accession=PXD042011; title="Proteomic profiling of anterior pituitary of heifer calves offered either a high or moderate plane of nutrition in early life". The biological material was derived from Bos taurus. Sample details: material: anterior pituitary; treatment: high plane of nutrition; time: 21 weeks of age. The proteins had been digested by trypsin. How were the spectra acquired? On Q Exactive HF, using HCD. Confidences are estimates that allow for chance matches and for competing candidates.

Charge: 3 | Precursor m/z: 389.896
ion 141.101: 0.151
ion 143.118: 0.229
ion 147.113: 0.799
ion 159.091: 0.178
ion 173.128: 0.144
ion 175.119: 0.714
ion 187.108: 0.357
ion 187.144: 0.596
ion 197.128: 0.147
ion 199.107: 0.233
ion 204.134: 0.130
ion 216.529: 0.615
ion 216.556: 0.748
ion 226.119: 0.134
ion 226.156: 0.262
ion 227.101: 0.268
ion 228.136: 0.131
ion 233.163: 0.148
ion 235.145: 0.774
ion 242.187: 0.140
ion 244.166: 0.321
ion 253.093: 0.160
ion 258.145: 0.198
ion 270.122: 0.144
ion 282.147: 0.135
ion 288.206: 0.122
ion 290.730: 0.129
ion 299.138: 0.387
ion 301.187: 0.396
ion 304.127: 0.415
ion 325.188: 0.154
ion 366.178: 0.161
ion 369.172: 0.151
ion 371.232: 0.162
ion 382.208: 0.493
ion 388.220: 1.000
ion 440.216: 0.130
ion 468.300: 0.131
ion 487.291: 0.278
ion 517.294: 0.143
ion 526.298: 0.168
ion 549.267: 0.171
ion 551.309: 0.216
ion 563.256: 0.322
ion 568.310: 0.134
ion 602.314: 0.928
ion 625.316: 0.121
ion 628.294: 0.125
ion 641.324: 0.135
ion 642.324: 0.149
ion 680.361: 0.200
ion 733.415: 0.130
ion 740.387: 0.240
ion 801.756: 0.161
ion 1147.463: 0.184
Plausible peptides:
1. IKAPGVDVSGPK - high, 99%
Calculated mass: 1166.6659 Da
Source protein: AHNAK nucleoprotein (AHNAK, A0A3Q1NE82)
Protein positions: 4887-4898
Species: Bos taurus
Measured neutral mass: 1166.666 Da
Order not shown by the fragments: I1-K2, A3-V6
Assignments:
| m/z | ion |
|---|---|
| 147.11 | y(1) |
| 197.13 | b(4)-NH3++ |
| 226.12 | internal-APG |
| 226.16 | y(2)-H2O |
| 235.15 | y(5)-H2O++ |
| 242.19 | b(2) |
| 244.17 | y(2) |
| 301.19 | y(3) |
| 325.19 | internal-APGV |
| 388.22 | y(4) |
| 487.29 | y(5) |
| 602.31 | y(6) |
| 740.39 | y(8)-H2O |